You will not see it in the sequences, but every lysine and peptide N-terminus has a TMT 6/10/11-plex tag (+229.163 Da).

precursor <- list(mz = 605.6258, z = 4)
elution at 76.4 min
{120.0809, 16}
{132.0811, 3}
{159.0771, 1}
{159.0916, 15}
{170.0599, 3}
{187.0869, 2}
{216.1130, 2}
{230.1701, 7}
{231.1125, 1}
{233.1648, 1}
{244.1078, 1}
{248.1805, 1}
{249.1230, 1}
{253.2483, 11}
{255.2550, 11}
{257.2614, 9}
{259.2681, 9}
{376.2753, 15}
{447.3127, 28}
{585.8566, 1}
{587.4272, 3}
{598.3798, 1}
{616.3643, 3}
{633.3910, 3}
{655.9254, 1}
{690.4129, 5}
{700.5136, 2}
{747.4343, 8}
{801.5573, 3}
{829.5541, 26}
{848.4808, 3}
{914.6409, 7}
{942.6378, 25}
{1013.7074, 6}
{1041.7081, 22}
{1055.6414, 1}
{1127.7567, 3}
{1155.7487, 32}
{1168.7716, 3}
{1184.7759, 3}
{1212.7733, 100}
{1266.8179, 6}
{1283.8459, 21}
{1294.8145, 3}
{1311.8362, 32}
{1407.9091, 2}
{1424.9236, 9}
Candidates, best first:
  KLELVNGVLFTGGWAK (confidence 99%)
Monoisotopic mass: 2418.4607 Da | Protein match: folate gamma-glutamyl hydrolase (KIW84_056597, A0A9D4X0Z7) | Protein's organism: Pisum sativum | Order not fixed by the main ion series: none
Annotated peaks: 376.2753 [y1 +K], 447.3127 [y2 +A], 633.3910 [y3 +W], 690.4129 [y4 +G], 747.4343 [y5 +G], 848.4808 [y6 +T], 587.4272 [b1 +K], 700.5136 [b2 +L], 829.5541 [b3 +E], 942.6378 [b4 +L], 1041.7081 [b5 +V], 1155.7487 [b6 +N], 1212.7733 [b7 +G], 1311.8362 [b8 +V], 1424.9236 [b9 +L], 616.3643 [y3-NH3], 598.3798 [b7-NH3++], 1294.8145 [b8-NH3], 801.5573 [a3], 914.6409 [a4], 1013.7074 [a5], 1127.7567 [a6], 1184.7759 [a7], 1283.8459 [a8], 159.0771 [int(TG)], 216.1130 [int(GW-CO)], 231.1125 [int(FT-H2O)], 244.1078 [int(GW)], 249.1230 [int(FT)], 120.0809 [immonium F], 159.0916 [immonium W], 230.1701 [whole tag]

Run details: The biological source of the sample is Lathyrus oleraceus subsp. oleraceus. Sample details: material: seed protein isolate. The protein sample was treated with trypsin for digestion. Spectra from Q Exactive.